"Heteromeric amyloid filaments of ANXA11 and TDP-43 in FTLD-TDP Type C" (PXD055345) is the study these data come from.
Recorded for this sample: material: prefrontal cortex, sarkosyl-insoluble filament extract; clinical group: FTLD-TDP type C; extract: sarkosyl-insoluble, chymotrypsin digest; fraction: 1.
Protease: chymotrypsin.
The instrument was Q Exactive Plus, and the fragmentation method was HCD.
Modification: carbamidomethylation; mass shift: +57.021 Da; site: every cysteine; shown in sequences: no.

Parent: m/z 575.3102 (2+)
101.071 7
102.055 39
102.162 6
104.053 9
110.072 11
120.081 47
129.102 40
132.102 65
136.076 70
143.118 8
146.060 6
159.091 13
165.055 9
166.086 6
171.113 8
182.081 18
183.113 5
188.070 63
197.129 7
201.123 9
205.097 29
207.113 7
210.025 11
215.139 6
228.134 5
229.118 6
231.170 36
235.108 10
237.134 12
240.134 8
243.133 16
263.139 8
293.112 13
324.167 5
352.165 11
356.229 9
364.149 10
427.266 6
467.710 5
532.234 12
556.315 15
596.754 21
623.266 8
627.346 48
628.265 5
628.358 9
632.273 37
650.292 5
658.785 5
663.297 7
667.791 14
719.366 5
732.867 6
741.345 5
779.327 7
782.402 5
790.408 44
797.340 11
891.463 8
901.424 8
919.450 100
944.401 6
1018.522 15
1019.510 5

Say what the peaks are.
919.450,b8
136.076,Y immonium
132.102,y1
627.346,b6
790.408,b7
102.055,E immonium
231.170,y2
1018.522,b9
364.149,EAY internal
356.229,b3
240.134,b2-NH3
101.071,Q immonium
427.266,b4

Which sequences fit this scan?
1) KQVAEAYEVL (0.99)